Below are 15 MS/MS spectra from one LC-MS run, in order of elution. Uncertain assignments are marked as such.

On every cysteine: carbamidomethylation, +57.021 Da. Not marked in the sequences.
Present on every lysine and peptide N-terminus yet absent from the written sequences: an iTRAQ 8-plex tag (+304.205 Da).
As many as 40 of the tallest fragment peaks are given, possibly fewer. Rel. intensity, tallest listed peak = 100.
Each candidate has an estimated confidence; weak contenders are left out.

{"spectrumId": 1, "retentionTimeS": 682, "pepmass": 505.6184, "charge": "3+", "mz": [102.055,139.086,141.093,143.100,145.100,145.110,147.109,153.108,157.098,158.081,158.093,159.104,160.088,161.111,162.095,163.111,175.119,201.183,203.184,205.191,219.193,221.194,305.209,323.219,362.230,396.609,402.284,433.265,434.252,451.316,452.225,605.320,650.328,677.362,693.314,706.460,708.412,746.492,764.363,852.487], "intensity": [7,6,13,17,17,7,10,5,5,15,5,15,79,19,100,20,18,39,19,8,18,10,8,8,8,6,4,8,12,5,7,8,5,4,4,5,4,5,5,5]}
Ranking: {"ESEEQKR at M+1": "long shot"}
Ions assigned: 102.055 = immonium E | 158.093 = y1-NH3 | 175.119 = y1 | 434.252 = b1 | 650.328 = b3

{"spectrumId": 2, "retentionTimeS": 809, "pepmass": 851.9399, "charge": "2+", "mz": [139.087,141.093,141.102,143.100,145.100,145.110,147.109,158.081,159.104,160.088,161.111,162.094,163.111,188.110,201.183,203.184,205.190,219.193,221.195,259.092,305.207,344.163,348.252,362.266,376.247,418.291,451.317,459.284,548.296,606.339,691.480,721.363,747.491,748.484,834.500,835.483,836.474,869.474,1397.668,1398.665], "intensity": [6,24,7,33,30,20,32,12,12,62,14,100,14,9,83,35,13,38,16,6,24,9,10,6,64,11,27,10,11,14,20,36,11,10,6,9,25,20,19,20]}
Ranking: {"ATEDEGSEQK at M+1": "toss-up"}
Ions assigned: 348.252 = a1 | 376.247 = b1 | 451.317 = y1 | 459.284 = b2-H2O | 606.339 = b3 | 721.363 = b4

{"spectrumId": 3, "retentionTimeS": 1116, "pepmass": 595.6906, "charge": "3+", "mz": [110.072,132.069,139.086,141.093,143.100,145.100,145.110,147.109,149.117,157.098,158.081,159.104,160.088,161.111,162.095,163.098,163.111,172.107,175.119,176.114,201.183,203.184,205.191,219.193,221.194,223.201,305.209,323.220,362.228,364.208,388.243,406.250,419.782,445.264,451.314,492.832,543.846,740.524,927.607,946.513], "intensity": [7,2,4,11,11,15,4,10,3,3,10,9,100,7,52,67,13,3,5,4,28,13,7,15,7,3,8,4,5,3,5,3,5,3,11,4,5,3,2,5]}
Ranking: not identified

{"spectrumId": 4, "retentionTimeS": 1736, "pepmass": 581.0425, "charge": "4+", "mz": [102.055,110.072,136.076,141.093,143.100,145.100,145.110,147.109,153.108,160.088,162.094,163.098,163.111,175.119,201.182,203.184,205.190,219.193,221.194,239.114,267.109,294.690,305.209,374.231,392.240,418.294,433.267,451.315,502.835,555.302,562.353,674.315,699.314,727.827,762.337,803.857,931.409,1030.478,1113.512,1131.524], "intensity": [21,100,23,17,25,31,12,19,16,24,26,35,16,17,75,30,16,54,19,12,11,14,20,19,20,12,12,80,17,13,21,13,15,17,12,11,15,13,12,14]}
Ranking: {"SYSCQ[Deamidated]VTHEGSTVEK": "near certain"}
Mods: deamidation on Q5
Backbone bonds with an ion: 8 of 14
Ions assigned: 102.055 = immonium E | 110.072 = immonium H | 136.076 = immonium Y | 305.209 = intact tag | 392.240 = b1 | 451.315 = y1 | 555.302 = b2 | 562.353 = y2-H2O | 699.314 = b9++ | 727.827 = b10++ | 762.337 = b11-H2O++ | 931.409 = b5 | 1030.478 = b6 | 1113.512 = b7-H2O | 1131.524 = b7

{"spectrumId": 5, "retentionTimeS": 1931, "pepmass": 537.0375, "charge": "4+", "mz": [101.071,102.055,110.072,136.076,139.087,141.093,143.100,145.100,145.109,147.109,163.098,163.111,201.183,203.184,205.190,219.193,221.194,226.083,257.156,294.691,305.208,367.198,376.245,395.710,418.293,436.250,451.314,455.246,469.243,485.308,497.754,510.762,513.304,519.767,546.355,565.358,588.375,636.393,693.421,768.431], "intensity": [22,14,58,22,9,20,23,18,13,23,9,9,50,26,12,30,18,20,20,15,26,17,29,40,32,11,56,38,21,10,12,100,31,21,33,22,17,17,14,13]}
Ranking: {"AHYGGFTVQNEANK at M+1": "very likely"}
Mods: only the fixed ones
Backbone bonds with an ion: 9 of 13
Ions assigned: 101.071 = immonium Q | 102.055 = immonium E | 110.072 = immonium H | 136.076 = immonium Y | 257.156 = b2++ | 305.208 = intact tag | 367.198 = b4++ | 376.245 = b1 | 395.710 = b5++ | 451.314 = y1 | 469.243 = b6++ | 485.308 = a2 | 510.762 = b7-H2O++ | 513.304 = b2 | 519.767 = b7++ | 565.358 = y2 | 636.393 = y3

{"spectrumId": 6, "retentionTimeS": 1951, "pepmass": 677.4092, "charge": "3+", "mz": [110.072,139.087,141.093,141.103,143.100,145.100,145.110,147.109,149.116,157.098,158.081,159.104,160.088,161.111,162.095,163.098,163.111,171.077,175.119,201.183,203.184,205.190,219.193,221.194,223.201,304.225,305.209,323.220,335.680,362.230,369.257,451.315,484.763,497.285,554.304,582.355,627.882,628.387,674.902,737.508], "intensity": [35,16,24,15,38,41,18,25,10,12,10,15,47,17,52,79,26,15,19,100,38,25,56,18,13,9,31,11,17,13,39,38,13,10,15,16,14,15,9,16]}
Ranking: {"KPLNTEGVMK at M+1": "toss-up"}
Ions assigned: 305.209 = intact tag | 369.257 = b1++ | 451.315 = y1 | 582.355 = y2 | 674.902 = b7++ | 737.508 = b1

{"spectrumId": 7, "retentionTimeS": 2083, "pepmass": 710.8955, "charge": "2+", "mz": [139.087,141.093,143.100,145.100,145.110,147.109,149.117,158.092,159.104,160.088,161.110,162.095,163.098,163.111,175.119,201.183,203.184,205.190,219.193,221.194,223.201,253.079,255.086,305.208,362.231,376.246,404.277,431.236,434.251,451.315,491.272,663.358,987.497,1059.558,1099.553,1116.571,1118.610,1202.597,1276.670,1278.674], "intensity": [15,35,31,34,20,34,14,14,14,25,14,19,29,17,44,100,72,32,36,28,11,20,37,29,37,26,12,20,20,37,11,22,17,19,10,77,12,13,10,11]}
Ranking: {"GPGIEGQGVFR": "toss-up"}
Ions assigned: 158.092 = y1-NH3 | 175.119 = y1 | 362.231 = b1 | 663.358 = y6 | 1059.558 = y10

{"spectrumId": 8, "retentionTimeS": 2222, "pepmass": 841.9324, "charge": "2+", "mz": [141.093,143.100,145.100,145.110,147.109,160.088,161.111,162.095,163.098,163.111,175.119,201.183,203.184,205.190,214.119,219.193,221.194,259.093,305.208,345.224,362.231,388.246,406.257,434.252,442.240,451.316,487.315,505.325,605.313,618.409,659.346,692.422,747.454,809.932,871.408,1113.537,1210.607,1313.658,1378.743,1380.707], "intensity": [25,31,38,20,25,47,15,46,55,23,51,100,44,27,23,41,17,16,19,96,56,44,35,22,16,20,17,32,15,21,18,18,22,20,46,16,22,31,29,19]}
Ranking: {"TVIEPM[Oxidation]ACDGLR at M+1": "likely", "TVIEP[Oxidation]MACDGLR at M+1": "long shot"}
These differ only in where the modification sits.
Ions assigned (first sequence): 175.119 = y1 | 345.224 = y3 | 406.257 = b1 | 442.240 = y4-H2O | 487.315 = b2-H2O | 505.325 = b2 | 618.409 = b3 | 747.454 = b4 | 871.408 = y8-CH4SO | 1113.537 = y10-CH4SO

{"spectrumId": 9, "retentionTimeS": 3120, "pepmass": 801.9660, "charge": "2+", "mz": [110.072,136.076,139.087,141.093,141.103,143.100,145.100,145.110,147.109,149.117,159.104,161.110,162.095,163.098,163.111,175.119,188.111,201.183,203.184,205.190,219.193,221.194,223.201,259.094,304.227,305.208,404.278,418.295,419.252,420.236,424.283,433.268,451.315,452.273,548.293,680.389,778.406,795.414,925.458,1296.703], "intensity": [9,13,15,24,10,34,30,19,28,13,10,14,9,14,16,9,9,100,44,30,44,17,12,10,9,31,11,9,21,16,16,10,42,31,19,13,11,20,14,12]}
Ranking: {"FLDDLGNAK at M+2": "toss-up"}
Ions assigned: 424.283 = a1 | 451.315 = y1 | 452.273 = b1 | 680.389 = b3 | 795.414 = b4

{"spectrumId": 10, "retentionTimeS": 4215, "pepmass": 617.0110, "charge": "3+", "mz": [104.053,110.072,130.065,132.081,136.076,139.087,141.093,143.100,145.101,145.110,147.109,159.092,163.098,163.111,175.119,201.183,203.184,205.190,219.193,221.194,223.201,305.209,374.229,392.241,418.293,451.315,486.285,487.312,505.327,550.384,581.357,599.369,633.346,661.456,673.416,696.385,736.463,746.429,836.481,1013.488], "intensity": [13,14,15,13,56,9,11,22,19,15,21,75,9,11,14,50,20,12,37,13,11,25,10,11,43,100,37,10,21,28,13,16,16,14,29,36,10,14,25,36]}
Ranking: {"LYDMADVWVK at M+1": "near certain"}
Mods: only the fixed ones
Backbone bonds with an ion: 7 of 9
Ions assigned: 104.053 = immonium M | 136.076 = immonium Y | 159.092 = immonium W | 305.209 = intact tag | 418.293 = b1 | 451.315 = y1 | 550.384 = y2 | 581.357 = b2 | 696.385 = b3 | 736.463 = y3 | 1013.488 = b6

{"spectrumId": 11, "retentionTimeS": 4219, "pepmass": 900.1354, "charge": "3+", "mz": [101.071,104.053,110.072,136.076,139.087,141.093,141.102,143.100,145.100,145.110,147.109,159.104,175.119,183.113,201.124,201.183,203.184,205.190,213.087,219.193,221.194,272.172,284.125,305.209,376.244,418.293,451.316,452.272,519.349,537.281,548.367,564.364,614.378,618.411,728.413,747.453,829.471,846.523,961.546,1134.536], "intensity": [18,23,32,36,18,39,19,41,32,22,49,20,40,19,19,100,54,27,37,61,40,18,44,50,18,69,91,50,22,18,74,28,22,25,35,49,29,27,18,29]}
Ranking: {"LTVEVDCNMFQNLTNYK at M+1": "very likely"}
Mods: only the fixed ones
Backbone bonds with an ion: 10 of 16
Ions assigned: 101.071 = immonium Q | 104.053 = immonium M | 136.076 = immonium Y | 305.209 = intact tag | 418.293 = b1 | 451.316 = y1 | 519.349 = b2 | 614.378 = y2 | 618.411 = b3 | 728.413 = y3 | 747.453 = b4 | 829.471 = y4 | 846.523 = b5 | 961.546 = b6

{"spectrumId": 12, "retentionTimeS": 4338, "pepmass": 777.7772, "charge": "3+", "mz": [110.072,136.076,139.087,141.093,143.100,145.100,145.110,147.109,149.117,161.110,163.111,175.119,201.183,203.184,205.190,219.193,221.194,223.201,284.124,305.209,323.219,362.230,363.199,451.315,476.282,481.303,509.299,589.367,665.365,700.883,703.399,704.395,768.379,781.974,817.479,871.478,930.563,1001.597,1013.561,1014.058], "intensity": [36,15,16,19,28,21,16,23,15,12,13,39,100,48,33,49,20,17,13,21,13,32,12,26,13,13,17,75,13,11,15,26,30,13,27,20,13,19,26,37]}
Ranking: {"GFGSDKEAILDIITSR at M+1": "near certain"}
Mods: only the fixed ones
Backbone bonds with an ion: 11 of 15
Ions assigned: 175.119 = y1 | 362.230 = b1 | 363.199 = y3 | 476.282 = y4 | 481.303 = a2 | 509.299 = b2 | 589.367 = y5 | 665.365 = b7++ | 700.883 = b8++ | 704.395 = y6 | 768.379 = b5 | 781.974 = y11++ | 817.479 = y7 | 871.478 = b11++ | 930.563 = y8 | 1001.597 = y9

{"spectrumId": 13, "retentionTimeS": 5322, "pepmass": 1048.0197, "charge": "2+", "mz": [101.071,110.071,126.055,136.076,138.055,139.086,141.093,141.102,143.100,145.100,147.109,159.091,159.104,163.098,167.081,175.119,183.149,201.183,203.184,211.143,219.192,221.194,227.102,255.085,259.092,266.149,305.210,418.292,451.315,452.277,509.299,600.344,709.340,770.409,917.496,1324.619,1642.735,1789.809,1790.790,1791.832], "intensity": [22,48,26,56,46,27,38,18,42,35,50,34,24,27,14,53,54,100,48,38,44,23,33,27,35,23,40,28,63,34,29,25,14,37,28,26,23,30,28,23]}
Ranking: {"FGFNPLEFENFSWR at M+1": "likely"}
Ions assigned: 159.091 = immonium W | 175.119 = y1 | 305.210 = intact tag | 452.277 = b1 | 509.299 = b2 | 709.340 = y5 | 770.409 = b4 | 1324.619 = y10 | 1642.735 = y13

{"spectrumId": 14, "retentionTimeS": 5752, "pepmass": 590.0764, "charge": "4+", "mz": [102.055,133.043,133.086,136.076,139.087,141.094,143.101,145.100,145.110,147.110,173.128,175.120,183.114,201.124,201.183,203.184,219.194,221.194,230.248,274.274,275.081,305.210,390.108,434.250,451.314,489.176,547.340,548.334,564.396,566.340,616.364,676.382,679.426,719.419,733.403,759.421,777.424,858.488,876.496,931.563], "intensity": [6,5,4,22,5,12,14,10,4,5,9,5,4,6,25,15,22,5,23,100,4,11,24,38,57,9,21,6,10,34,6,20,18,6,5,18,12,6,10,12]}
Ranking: {"ELETVCNDVLSLLDK at M+1": "very likely"}
Mods: only the fixed ones
Backbone bonds with an ion: 8 of 14
Ions assigned: 102.055 = immonium E | 133.043 = immonium C(cam) | 305.210 = intact tag | 390.108 = int CND | 434.250 = b1 | 451.314 = y1 | 489.176 = int VCND | 547.340 = b2 | 548.334 = y2-H2O | 566.340 = y2 | 676.382 = b3 | 679.426 = y3 | 759.421 = b4-H2O | 777.424 = b4 | 858.488 = b5-H2O | 876.496 = b5

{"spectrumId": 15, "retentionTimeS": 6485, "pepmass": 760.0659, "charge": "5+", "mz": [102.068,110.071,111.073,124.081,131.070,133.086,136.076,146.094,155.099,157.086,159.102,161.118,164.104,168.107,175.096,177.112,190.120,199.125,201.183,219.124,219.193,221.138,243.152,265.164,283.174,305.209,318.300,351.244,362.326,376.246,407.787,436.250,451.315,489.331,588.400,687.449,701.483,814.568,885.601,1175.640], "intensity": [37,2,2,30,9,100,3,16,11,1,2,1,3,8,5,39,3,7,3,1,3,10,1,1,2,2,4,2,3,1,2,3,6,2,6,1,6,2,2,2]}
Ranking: {"LALLVAAGAPEVLVSAPRSLVWGPGLQAAVVLPVR at M+2": "long shot", "M[Oxidation]LAEPFPKVVASLIILHLSGATKK": "long shot"}
Different peptides fit this precursor.
Ions assigned (first sequence): 489.331 = b2 | 814.568 = b5 | 885.601 = b6

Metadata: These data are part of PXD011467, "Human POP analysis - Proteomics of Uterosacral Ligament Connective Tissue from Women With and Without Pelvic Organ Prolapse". The sample originates from Homo sapiens. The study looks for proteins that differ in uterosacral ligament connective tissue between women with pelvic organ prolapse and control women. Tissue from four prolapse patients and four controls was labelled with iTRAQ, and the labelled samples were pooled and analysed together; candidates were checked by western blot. Tissue ground in liquid nitrogen, extracted in SDS/DTT/Tris buffer at 95 °C with sonication, tryptic digestion, iTRAQ labelling, LC-MS/MS on a Q Exactive. Sample conditions: material: uterosacral ligament connective tissue. Enzyme: trypsin. Measurements were performed with Q Exactive as the instrument.